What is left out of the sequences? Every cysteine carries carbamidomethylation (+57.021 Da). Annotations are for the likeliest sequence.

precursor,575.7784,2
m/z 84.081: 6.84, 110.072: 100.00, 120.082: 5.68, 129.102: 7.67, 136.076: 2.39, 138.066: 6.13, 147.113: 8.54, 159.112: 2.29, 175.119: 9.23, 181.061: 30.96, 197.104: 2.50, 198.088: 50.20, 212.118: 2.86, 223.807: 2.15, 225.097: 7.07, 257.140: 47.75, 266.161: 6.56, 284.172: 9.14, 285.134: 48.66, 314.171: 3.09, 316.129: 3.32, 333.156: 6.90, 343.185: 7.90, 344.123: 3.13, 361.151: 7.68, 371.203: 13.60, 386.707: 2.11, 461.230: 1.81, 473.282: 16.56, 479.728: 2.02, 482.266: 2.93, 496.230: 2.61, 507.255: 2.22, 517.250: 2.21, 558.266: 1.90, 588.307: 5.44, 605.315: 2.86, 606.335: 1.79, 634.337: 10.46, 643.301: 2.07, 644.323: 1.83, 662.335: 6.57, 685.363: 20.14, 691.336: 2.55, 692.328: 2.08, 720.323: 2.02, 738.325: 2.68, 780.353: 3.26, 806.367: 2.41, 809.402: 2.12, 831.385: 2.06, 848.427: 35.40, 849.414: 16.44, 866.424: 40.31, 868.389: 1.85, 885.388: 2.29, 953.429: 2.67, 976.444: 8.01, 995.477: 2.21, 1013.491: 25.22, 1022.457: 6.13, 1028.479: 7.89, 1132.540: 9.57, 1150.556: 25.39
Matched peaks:
imm K-NH3 84.081
imm H 110.072
imm F 120.082
y1-H2O 129.102
y1 147.113
internal-HS-CO 197.104
internal-HS 225.097
a2 257.140
y2-H2O 266.161
y2 284.172
b2 285.134
y3 371.203
y9^2+ 507.255
y5 605.315
b6 643.301
y6-H2O 644.323
y6 662.335
b7 780.353
y7 809.402
y8-H2O 848.427
y8 866.424
y9-H2O 995.477
y9 1013.491
precursor 1150.556
Possible sequences: {"HFGFGPHSHK": 0.99}
Chemical formula: C54H71N17O12
Calculated monoisotopic mass: 1149.5468 Da
Matched intensity: 60%
Backbone bonds with an ion: 9 of 9
Protein: Large ribosomal subunit protein uL15/eL18 domain-containing protein (BJF96_g996, A0A2J8CGE8)
Location: 149-158
Species: Verticillium dahliae
Residues whose order the peaks leave open: none

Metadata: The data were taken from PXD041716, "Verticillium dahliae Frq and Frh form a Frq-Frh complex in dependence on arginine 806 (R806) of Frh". Sample species: Verticillium dahliae JR2. The sample: strain: JR2; material: mycelium; medium: simulated xylem medium; time: 2 days; extract: GFP pull-down eluate. Cleaved with trypsin. Instrument = Q Exactive HF. These are deconvoluted peaks, so an ion of higher charge, the precursor included, can appear at its 1+ m/z.